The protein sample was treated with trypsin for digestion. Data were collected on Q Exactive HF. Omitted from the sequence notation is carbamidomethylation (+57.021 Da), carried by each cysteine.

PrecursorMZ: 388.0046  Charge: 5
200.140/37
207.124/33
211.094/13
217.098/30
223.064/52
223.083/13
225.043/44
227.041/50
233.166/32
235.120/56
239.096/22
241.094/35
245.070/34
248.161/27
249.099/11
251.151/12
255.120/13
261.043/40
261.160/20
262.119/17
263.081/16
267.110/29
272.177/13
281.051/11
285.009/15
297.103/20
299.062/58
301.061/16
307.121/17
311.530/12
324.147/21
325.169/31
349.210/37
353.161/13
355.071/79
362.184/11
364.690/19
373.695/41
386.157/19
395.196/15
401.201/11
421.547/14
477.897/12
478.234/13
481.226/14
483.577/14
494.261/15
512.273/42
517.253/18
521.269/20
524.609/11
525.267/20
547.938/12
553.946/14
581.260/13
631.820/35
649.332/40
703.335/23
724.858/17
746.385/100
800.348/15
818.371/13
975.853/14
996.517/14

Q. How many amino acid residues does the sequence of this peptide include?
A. The peptide is 15 residues long.

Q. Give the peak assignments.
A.
248.161  y(2) +TK
349.210  y(3) +T
512.273  y(4) +Y
649.332  y(5) +H
325.169  y(5)++
746.385  y(6) +P
373.695  y(6)++
631.820  y(10)++
421.547  y(10)+++
724.858  y(11)++ +W
483.577  y(11)+++
521.269  y(12)+++ +L
261.160  b(2) +LF
494.261  y(4)-H2O
364.690  y(6)-H2O++
233.166  a(2)
517.253  internal HEHL

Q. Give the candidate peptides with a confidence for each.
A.
* LFNLWHEHLPHYTTK (0.99)

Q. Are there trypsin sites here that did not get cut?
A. No site was missed.

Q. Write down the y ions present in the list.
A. y2, y3, y4, y5, y6, y10, y11 and y12.

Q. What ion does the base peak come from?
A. It is y(6) at m/z 746.385: the last 6 residues (PHYTTK), charge 1+.